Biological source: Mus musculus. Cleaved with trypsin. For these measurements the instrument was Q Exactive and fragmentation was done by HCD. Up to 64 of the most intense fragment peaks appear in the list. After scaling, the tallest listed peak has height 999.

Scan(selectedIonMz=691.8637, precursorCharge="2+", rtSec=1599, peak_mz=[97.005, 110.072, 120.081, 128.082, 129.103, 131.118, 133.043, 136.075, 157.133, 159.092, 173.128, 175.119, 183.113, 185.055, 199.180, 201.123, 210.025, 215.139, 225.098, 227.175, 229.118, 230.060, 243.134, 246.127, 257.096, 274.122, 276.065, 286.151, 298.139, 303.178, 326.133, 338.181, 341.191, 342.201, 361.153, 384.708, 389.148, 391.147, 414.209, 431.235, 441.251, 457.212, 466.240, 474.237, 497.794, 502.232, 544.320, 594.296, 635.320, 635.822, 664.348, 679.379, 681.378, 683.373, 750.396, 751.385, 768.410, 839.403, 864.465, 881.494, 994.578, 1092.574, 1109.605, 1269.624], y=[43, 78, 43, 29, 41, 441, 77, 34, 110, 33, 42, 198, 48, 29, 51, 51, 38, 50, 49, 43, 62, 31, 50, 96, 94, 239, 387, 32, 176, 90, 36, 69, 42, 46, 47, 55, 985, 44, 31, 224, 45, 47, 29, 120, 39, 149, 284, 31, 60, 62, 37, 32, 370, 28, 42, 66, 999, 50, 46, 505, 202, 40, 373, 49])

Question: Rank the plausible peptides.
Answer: LC[+57.0215]DLLSHLQQR (secure, 99%)

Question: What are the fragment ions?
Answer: {"imm H": 110.072, "imm C(cam)": 133.043, "int LS-CO": 173.128, "y1": 175.119, "int LS-H2O": 183.113, "int LL-CO": 199.180, "int LS": 201.123, "int SH": 225.098, "int LL": 227.175, "int DL": 229.118, "a2": 246.127, "b2": 274.122, "int C[+57.0215]D": 276.065, "y2-NH3": 286.151, "y2": 303.178, "int LSH": 338.181, "y5(2+)": 341.191, "int DLL": 342.201, "a3": 361.153, "y6(2+)": 384.708, "b3": 389.148, "y3-NH3": 414.209, "y3": 431.235, "y7(2+)": 441.251, "int SHLQ": 466.240, "a4": 474.237, "y8(2+)": 497.794, "b4": 502.232, "y4": 544.320, "y10(2+)": 635.320, "y10(2+) 13C": 635.822, "y5-NH3": 664.348, "y5": 681.378, "y6-H2O": 750.396, "y6-NH3": 751.385, "y6": 768.410, "b7": 839.403, "y7-NH3": 864.465, "y7": 881.494, "y8": 994.578, "y9-NH3": 1092.574, "y9": 1109.605, "y10": 1269.624}